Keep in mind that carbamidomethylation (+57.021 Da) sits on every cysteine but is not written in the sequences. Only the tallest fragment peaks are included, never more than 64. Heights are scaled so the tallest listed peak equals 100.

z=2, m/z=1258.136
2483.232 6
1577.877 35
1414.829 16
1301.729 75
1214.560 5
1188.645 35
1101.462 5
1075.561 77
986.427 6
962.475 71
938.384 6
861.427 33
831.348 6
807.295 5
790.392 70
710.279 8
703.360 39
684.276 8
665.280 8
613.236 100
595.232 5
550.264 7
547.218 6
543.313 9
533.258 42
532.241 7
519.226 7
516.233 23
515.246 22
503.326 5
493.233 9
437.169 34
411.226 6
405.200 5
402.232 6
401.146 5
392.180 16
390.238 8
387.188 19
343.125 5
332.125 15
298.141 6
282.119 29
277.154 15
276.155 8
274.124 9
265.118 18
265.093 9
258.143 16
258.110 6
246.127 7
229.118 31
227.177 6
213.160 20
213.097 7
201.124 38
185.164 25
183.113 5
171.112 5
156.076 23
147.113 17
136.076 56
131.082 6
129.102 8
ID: DIYTGDCIYILIITASGIQEEK (99%)
Mods: only the fixed ones; Formula: C112H179N25O38S; Intensity explained: 73%; Cleavages seen: 17 of 21; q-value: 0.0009; Protein match: Proteasome subunit beta type-1 (LOC118265820, A0A2H1W3L5); Residues: 205-226; Taxon: Spodoptera frugiperda; Observed mass: 2514.257 Da; Residues whose order the peaks leave open: D1-I2, G5-D6, C7-I8, G17-I18
Fragment assignments:
mz,ion
129.10,y1-H2O
136.08,Y immonium
147.11,y1
171.11,int(GI)
201.12,a2
227.18,int(IL)
229.12,b2
246.13,int(CI-CO)
258.11,int(QE)
258.14,y2-H2O
265.12,int(YT)
274.12,int(CI)
276.16,y2
277.15,int(IY)
387.19,y3-H2O
390.24,int(IYI)
392.18,b3
405.20,y3
437.17,int(YTGD)
493.23,b4
503.33,int(IYIL)
515.25,y4-H2O
516.23,y4-NH3
532.24,b5-H2O
533.26,y4
665.28,b6
703.36,y6
790.39,y7
807.30,b7-H2O
861.43,y8
938.38,b8
962.48,y9
1075.56,y10
1101.46,b9
1188.65,y11
1214.56,b10
1301.73,y12
1414.83,y13
1577.88,y14

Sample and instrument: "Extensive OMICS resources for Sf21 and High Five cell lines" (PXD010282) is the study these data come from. The study covers Spodoptera frugiperda and Trichoplusia ni. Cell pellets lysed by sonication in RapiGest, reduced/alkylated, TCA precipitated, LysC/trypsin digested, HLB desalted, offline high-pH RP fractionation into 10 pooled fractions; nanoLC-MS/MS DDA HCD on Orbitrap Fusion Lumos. Experimental condition: strain: Sf21; material: cells; extract: tryptic peptides, high pH reversed-phase prefractionated; method: MaxQuant Andromeda peak list, HCD FTMS. The proteins underwent trypsin digestion. Fragment m/z values are singly charged equivalents where a charge could be assigned, and as recorded otherwise.